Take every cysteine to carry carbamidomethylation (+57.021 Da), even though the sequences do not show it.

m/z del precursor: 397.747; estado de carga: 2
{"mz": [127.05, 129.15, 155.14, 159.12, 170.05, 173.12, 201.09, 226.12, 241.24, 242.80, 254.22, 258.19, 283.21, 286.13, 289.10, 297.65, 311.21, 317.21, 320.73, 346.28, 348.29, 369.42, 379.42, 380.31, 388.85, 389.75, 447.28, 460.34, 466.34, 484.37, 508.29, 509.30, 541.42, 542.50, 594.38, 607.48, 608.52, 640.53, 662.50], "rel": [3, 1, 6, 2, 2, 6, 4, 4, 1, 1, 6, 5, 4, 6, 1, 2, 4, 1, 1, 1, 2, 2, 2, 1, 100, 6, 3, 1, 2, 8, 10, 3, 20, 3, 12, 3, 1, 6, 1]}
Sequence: GPVGPIVR [0.98]
Formula: C36H63N11O9
Bonds covered: 3 of 7
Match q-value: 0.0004
Protein: Inosine-5'-monophosphate dehydrogenase (Tb05.1P6.110, Q57ZS7)
Location: 438-445
Protein's organism: Trypanosoma brucei
Fragment assignments: 388.85 (p-18^2), 541.42 (y5), 484.37 (y4), 155.14 (b2), 640.53 (y6), 254.22 (b3), 311.21 (b4), 226.12 (a3), 283.21 (a4), 542.50 (y5 isotope), 127.05 (a2), 466.34 (y4-18)

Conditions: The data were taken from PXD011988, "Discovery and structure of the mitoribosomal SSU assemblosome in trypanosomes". The sample was prepared from Trypanosoma brucei brucei TREU927. Proteolytic enzyme: trypsin. MS/MS acquired on LTQ Orbitrap Elite. Fragments were measured at unit resolution, so match them within 0.5 m/z.